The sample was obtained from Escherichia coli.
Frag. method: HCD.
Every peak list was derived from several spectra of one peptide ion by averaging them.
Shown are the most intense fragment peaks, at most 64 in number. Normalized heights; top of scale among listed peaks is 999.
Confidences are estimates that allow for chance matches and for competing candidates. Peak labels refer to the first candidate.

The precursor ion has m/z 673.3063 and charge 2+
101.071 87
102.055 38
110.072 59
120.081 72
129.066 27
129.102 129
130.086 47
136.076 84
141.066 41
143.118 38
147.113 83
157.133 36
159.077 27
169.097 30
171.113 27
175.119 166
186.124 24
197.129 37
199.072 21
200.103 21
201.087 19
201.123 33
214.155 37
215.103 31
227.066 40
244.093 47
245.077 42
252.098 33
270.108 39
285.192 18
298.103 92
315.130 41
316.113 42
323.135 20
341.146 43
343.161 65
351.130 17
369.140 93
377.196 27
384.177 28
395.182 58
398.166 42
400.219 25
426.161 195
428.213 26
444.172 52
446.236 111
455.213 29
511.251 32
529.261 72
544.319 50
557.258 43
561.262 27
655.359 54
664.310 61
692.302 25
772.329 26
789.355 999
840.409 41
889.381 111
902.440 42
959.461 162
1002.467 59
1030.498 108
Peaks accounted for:
175.119 → y(1)
446.236 → y(4)
561.262 → y(5)
692.302 → y(6)
789.355 → y(7)
395.182 → y(7)++
902.440 → y(8)
959.461 → y(9)
1030.498 → y(10)
245.077 → b(2)
316.113 → b(3)
444.172 → b(5)
557.258 → b(6)
772.329 → y(7)-NH3
227.066 → b(2)-H2O
298.103 → b(3)-H2O
369.140 → b(4)-H2O
426.161 → b(5)-H2O
102.055 → a(1)
529.261 → a(6)
101.071 → internal AG-CO
129.066 → internal AG
143.118 → internal GI-CO
171.113 → internal GI
200.103 → internal AAG
201.087 → internal AE
315.130 → internal N(deam)AAG
Match: EN(deam)AAGIPMDAAER
Reliability: 0.99
Modifications: deamidation on N2
Molecular formula: C54H88N16O22S
Calculated mass: 1344.5980 Da
Source protein: Mannose-6-phosphate isomerase (manA, P00946)
Protein positions: 112-124